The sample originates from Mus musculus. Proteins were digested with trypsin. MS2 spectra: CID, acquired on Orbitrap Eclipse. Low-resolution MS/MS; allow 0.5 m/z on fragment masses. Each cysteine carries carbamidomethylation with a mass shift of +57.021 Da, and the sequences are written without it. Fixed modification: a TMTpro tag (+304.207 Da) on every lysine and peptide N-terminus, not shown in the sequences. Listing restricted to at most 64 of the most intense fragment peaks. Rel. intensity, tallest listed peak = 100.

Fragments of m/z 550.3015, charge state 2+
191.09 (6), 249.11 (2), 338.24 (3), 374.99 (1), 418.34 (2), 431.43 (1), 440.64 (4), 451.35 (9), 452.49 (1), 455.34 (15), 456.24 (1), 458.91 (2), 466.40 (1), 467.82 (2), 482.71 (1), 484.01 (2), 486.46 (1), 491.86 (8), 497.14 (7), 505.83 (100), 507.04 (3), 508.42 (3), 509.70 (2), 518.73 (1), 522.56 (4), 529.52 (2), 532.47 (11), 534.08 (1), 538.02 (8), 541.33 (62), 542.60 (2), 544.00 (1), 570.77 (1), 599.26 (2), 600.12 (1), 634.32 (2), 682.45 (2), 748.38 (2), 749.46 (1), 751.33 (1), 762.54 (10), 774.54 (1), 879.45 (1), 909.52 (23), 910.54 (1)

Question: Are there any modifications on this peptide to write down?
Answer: No, none.

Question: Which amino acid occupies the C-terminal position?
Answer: Alanine, written A.

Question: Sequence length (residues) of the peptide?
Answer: 7 residues.

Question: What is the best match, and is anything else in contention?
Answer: {"ISEQFTA": 0.90}

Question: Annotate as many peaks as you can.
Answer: y2 = 191.09; y3 = 338.24; parent-H2O²⁺ = 541.33; b3 = 634.32; y6 = 682.45; b4 = 762.54; b5 = 909.52; b5 isotope = 910.54

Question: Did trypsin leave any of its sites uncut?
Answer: No missed sites.

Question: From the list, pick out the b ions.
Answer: b3, b4 and b5.

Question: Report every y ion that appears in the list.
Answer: y2, y3 and y6.

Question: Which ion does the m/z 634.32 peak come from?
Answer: m/z 634.32 is labelled b3, which refers to the first 3 residues (ISE), charge 1+.